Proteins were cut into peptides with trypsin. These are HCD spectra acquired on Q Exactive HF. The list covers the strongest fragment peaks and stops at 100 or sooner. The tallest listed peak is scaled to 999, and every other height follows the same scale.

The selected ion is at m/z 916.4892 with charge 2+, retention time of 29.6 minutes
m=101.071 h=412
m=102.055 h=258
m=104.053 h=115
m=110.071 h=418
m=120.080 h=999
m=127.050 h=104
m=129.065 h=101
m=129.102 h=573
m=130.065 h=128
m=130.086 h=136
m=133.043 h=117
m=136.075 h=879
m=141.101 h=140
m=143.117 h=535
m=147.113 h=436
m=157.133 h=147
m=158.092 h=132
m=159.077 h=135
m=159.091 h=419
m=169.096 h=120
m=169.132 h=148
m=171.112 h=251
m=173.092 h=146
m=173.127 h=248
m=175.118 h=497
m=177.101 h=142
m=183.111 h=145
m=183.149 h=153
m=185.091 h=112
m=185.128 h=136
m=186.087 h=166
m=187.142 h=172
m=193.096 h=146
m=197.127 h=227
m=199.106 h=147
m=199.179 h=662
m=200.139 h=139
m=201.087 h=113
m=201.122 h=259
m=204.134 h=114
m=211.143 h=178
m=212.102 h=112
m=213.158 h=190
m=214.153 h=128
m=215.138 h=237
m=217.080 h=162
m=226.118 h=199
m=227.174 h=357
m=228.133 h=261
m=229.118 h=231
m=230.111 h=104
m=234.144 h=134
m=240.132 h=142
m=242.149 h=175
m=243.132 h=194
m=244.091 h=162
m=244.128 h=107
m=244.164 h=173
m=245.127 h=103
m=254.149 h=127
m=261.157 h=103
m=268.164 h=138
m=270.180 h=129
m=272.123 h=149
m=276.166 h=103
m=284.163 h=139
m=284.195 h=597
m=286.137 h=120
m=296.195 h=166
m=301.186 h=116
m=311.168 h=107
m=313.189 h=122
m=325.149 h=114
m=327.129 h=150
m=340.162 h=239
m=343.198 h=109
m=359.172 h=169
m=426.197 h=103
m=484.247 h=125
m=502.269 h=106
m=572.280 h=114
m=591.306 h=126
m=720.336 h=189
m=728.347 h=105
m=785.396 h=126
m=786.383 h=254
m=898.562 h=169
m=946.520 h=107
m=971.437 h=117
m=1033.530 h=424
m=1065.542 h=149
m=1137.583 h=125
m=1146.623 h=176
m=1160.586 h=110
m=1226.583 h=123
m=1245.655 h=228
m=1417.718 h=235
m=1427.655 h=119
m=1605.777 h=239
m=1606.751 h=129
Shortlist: {"ILGMGDVLSLIEDIESK": 0.99}
Mods: none
Chemical formula: C80H138N18O28S
Monoisotopic mass: 1830.9649 Da
Precursor mass error: -0.6 ppm
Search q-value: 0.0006
Order not shown by the fragments: G5-V7, D13-E15
Ions assigned: 199.179 [a2], 284.195 [b3], 129.102 [y1-H2O], 147.113 [y1], 1033.530 [y9], 227.174 [b2], 102.055 [imm(E)], 1605.777 [y15], 1417.718 [y13], 720.336 [y6], 1146.623 [y10], 130.086 [y1-NH3], 234.144 [y2], 591.306 [y5], 104.053 [imm(M)], 946.520 [y8]